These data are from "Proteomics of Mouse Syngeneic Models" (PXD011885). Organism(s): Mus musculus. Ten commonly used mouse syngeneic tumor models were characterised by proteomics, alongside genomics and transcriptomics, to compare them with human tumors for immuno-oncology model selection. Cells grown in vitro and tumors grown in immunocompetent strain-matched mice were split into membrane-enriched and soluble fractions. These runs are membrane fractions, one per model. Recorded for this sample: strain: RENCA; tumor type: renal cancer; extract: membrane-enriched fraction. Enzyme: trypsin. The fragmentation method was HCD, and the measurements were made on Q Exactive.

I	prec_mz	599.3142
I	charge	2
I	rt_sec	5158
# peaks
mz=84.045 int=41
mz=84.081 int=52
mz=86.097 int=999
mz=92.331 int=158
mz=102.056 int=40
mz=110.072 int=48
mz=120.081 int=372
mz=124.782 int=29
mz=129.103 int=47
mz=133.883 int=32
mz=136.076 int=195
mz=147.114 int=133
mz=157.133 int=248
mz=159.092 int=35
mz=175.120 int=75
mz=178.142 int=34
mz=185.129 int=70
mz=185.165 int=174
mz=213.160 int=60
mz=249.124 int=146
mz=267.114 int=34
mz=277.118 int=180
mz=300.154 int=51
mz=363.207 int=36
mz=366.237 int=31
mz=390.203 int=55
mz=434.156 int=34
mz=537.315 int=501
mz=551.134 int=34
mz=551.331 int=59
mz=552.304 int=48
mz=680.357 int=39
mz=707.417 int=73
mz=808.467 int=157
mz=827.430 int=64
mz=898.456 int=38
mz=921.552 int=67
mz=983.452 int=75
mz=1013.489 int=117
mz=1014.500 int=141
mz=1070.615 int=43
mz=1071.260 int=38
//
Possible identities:
1. LADAFQYIEK | firm
PTMs: none
Chemical formula: C56H84N12O17
Calculated mass: 1196.6077 Da
Error: +5.1 ppm
Backbone bonds with an ion: 6 of 9
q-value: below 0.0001
Taxon: Mus musculus
Neutral mass: 1196.614 Da
Residues whose order the peaks leave open: L1-A2, Y7-E9
Fragment matches: 86.097 is Imm-L/I, 120.081 is Imm-F, 157.133 is a2, 136.076 is Imm-Y, 1014.500 is y8 M+1, 147.114 is y1, 1013.489 is y8, 185.129 is b2, 827.430 is y6, 84.081 is Imm-K-NH3, 300.154 is b3, 552.304 is y4, 129.103 is y1-H2O, 84.045 is Imm-E-H2O, 102.056 is Imm-E, 680.357 is y5, 898.456 is y7